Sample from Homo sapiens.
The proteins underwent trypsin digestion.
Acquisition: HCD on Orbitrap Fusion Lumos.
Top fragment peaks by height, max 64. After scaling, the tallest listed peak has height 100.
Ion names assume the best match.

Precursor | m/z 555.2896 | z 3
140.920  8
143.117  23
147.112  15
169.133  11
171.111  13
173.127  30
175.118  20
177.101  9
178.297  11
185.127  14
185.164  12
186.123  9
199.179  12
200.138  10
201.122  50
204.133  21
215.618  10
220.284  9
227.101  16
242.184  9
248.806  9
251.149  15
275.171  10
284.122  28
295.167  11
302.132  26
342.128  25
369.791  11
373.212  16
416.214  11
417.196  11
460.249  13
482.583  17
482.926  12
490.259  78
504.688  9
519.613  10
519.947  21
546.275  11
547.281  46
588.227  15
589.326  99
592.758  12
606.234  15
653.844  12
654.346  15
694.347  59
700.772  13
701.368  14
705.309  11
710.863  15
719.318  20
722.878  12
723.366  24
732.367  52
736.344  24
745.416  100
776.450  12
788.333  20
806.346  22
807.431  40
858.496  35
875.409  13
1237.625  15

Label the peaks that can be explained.
y_1 +K 147.11
y_2 +G 204.13
y_3 +A 275.17
y_5 +SQ 490.26
y_6 +V 589.33
y_6++ 295.17
y_7 +K(fo) 745.42
y_7++ 373.21
y_8 +L 858.50
y_11 +DYT 1237.63
y_13++ +PE 732.37
b_2 +LS 201.12
b_6 705.31
b_7 +T 806.35
y_2-H2O 186.12
y_13-H2O++ 723.37
a_2 173.13
int(PE) 227.10
int(PED) 342.13
int(PEDYT) 606.23
int(PEDYTL) 719.32

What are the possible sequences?
LSPEDYTLK(fo)VSQAGK
Certainty: 90%